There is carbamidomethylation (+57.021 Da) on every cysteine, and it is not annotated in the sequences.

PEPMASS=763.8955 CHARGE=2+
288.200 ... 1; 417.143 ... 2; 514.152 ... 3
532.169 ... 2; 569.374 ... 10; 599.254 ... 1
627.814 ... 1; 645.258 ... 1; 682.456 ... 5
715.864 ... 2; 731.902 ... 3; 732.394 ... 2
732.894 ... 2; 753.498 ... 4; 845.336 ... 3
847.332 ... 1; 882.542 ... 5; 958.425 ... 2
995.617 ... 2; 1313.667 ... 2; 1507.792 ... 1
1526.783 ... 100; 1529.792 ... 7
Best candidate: PGM[Oxidation]DDLEAIPALLR (likely, 65%) or P[Oxidation]GMDDLEAIPALLR (unlikely, 35%)
The doubt is over which residue is modified.
Protein match: Orotidine-5'-phosphate decarboxylase (Amuc_1223, B2URG3)
Taxon: Akkermansia muciniphila
Precursor neutral mass: 1525.776 Da
Peak assignments under the best match: y2 288.20 | b4 417.14 | b5-H2O 514.15 | b5 532.17 | y5 569.37 | b6 645.26 | y6 682.46 | parent-CH4SO++ 731.90 | y7 753.50 | b8 845.34 | y8 882.54 | b9 958.43 | y9 995.62 | parent 1526.78

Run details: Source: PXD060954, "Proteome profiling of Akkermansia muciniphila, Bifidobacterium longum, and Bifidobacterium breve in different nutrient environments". The sample under study is from Akkermansia muciniphila ATCC BAA-835. Conditions of this sample: strain: ATCC BAA-835; treatment: monoculture; medium: BHI base medium; material: cell pellet; time: 24 h. Proteolytic enzyme: trypsin. The mass spectrometer was timsTOF Pro.